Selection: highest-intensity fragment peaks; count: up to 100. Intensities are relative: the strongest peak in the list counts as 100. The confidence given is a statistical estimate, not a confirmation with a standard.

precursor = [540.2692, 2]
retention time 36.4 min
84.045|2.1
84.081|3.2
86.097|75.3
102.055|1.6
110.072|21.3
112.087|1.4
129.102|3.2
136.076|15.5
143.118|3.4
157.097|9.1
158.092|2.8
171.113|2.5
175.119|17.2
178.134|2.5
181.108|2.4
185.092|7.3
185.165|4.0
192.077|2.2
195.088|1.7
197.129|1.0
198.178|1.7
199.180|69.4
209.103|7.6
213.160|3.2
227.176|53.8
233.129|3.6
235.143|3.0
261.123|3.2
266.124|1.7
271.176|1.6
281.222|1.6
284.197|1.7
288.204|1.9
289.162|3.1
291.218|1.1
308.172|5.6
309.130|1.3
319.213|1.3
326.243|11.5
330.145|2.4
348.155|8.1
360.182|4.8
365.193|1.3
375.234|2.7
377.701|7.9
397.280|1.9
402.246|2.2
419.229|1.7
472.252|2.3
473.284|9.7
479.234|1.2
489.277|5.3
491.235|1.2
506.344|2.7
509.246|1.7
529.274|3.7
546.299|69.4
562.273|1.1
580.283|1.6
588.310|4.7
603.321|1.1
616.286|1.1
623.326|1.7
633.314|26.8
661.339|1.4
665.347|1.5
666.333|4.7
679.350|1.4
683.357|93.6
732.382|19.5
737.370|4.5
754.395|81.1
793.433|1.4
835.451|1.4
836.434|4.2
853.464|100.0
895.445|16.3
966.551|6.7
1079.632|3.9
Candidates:
1) SPYVC[+57.0215]ALGGR [99%]
Precursor error: +0.8 ppm; Cleavages seen: 7 of 9; Order taken from the database: S1-P2
Assigned peaks: 86.097 Imm-L/I, 112.087 Imm-R-17, 136.076 Imm-Y, 157.097 a2, 158.092 y1-17, 175.119 y1, 185.092 b2, 289.162 y3, 330.145 b3-18, 348.155 b3, 402.246 y4, 473.284 y5, 616.286 y6-17, 633.314 y6, 732.382 y7, 895.445 y8

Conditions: The sample was obtained from Schistosoma mansoni. Experimental condition: material: esophageal fragment; time: adult, 45 days after mouse infection. Peptides were generated by digestion with trypsin.